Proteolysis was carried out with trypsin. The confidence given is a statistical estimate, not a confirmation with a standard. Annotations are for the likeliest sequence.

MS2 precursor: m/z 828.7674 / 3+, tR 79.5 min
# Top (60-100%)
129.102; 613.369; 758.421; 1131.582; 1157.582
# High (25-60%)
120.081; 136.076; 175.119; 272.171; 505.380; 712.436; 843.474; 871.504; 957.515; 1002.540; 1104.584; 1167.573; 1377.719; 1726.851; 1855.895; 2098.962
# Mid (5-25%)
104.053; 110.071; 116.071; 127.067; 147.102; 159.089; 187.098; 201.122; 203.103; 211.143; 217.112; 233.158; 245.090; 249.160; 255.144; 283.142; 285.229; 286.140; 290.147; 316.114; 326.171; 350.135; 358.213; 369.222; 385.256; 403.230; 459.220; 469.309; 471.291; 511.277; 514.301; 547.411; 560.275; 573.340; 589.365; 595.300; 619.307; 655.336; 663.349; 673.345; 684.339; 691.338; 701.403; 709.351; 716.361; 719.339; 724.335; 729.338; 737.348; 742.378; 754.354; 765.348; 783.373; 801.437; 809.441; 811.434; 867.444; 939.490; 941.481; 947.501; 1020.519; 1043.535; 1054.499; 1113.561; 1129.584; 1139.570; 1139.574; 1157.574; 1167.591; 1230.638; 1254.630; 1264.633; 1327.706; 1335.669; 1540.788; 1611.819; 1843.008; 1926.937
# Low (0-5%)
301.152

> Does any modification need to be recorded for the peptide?
No, there is none to report.

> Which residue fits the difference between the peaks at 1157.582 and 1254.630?
Delta = 97.048; match: proline (P) (residue mass 97.053).

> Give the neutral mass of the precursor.
It comes to 2483.280 Da, via (m/z − 1.00728) × 3.

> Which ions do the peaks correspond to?
175.119 y1, 290.147 y2, 403.230 y3, 573.340 y5, 701.403 y6, 758.421 y7, 871.504 y8, 1002.540 y9, 1131.582 y10, 1230.638 y11, 1327.706 y12, 301.152 b5++, 1043.535 b9, 1157.582 b10, 1254.630 b11, 1726.851 b15, 1113.561 y10-H2O, 809.441 b7-H2O, 939.490 b8-NH3, 1139.570 b10-H2O, 619.307 b11-NH3++, 1129.584 a10, 326.171 int. PVE, 104.053 imm(M)

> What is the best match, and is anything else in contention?
ESLRDIIESNPVEMLGQGIIDR
Probability correct: 99%
Other contenders: none in contention
Likely co-fragmented peptide: DGKPVSAFHDIPLYADEANGIFNMVVEIPR (4+), giving 272.171 y2, 385.256 y3, 514.301 y4, 613.369 y5, 712.436 y6, 843.474 y7, 957.515 y8, 1054.499 b10, 1104.584 y9, 1167.573 b11, 1264.633 b12, 1377.719 b13, 1540.788 b14, 1611.819 b15, 1855.895 b17, 1926.937 b18